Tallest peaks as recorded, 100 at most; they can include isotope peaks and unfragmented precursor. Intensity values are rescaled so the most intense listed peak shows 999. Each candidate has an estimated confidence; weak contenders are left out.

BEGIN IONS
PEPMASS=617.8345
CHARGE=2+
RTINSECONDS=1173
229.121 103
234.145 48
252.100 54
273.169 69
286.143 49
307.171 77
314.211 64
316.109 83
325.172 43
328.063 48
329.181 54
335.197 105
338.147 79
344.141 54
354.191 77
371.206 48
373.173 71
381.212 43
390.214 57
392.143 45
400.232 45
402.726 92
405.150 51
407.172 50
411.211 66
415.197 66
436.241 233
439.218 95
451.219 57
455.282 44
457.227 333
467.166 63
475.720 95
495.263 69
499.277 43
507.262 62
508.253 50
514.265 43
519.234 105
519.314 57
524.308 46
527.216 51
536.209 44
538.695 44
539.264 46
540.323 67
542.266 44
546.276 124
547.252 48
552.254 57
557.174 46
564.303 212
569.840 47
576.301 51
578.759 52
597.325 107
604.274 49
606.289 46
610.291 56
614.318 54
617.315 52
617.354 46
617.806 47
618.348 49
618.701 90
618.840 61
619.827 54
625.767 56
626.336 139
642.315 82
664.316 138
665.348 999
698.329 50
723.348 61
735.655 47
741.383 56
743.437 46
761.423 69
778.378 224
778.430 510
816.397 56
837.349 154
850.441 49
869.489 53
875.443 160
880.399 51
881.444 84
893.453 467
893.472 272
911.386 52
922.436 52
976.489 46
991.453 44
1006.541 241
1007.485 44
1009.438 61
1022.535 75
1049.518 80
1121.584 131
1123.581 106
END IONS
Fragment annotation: b2 229.12, y2 234.15, a3 314.21, y3 335.20, y7-NH3++ 381.21, y4 436.24, b4-H2O 439.22, b4 457.23, y9-NH3++ 495.26, y5 564.30, y6 665.35, y7 778.43, y8-H2O 875.44, y8 893.45, y9 1006.54, y10 1121.58
Proposed sequence: LDIDITQTTSK - 0.99
Elemental formula: C52H91N13O21; Intensity explained: 40%; Bonds covered: 9 of 10; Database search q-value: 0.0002; Protein: Rhoptry neck protein 5, putative (PBANKA_0713100, A0A509AHG8); Position in protein: 415-425; Precursor neutral mass: 1233.654 Da; Order taken from the database: S10-K11

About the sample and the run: The protein sample was treated with trypsin for digestion. Recorded on timsTOF Pro.